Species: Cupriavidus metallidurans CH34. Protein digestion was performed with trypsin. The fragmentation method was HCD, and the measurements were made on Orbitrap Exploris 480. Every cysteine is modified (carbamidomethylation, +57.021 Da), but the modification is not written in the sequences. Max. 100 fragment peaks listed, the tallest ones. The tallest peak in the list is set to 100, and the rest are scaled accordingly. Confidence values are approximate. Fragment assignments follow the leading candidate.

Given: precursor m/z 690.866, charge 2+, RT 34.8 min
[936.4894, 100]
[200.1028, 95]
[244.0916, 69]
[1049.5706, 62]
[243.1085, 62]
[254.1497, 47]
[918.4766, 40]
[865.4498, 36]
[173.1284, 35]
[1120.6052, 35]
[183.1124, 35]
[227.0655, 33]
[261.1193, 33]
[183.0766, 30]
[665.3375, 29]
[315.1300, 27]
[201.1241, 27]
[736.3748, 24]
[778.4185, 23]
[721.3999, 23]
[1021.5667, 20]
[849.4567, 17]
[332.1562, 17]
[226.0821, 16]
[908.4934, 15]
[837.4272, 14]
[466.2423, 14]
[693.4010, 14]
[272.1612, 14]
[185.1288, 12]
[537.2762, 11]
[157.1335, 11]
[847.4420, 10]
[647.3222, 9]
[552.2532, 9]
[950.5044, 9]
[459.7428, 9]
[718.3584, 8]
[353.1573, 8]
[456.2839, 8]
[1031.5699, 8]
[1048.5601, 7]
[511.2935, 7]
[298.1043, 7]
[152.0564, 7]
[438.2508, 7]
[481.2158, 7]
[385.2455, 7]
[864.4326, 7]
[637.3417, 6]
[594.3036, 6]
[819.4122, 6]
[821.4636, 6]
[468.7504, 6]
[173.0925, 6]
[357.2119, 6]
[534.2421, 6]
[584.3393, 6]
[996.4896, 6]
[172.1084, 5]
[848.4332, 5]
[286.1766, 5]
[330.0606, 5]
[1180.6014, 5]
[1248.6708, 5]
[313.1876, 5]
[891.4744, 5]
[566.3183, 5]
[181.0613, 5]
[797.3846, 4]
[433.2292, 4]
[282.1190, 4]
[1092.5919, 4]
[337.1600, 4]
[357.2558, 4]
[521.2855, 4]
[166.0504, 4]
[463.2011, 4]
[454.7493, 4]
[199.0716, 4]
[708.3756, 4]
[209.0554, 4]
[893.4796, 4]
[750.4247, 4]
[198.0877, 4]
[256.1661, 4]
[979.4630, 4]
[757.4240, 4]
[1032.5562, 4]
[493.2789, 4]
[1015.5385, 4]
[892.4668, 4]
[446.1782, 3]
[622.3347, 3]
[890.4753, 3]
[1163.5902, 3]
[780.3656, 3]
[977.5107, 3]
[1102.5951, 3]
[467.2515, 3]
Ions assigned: internal AL-CO = 157.1335 | internal AQ-CO = 172.1084 | internal TA = 173.0925 | a2 = 173.1284 | b2-H2O = 183.1124 | internal AL = 185.1288 | internal AQ = 200.1028 | b2 = 201.1241 | y2-H2O = 243.1085 | y2-NH3 = 244.0916 | b3-H2O = 254.1497 | internal ALA = 256.1661 | y2 = 261.1193 | b3 = 272.1612 | internal HGS = 282.1190 | internal TAL = 286.1766 | internal LAQ = 313.1876 | y3-NH3 = 315.1300 | y3 = 332.1562 | internal AQH = 337.1600 | internal HGSA = 353.1573 | internal TALA = 357.2119 | b4 = 385.2455 | b9^2+ = 433.2292 | b5 = 456.2839 | b10-H2O^2+ = 459.7428 | b10^2+ = 468.7504 | b6 = 584.3393 | a7 = 693.4010 | b7 = 721.3999 | a8 = 750.4247 | b8 = 778.4185 | y8-NH3 = 780.3656 | y8 = 797.3846 | b9-H2O = 847.4420 | b9-NH3 = 848.4332 | b9 = 865.4498 | a10 = 908.4934 | b10-H2O = 918.4766 | b10 = 936.4894 | y10-NH3 = 979.4630 | y10 = 996.4896 | b11-H2O = 1031.5699 | b11-NH3 = 1032.5562 | b11 = 1049.5706 | b12-H2O = 1102.5951 | b12 = 1120.6052 | y12-NH3 = 1163.5902 | y12 = 1180.6014 | b13 = 1248.6708
Sequence: VTALAQHGSAIAQN
Reliability: 99%
Also possible: none found
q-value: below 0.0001; Protein: Muconolactone Delta-isomerase (catC2, Q1LE87); Protein's organism: Cupriavidus metallidurans; Precursor neutral mass: 1379.717 Da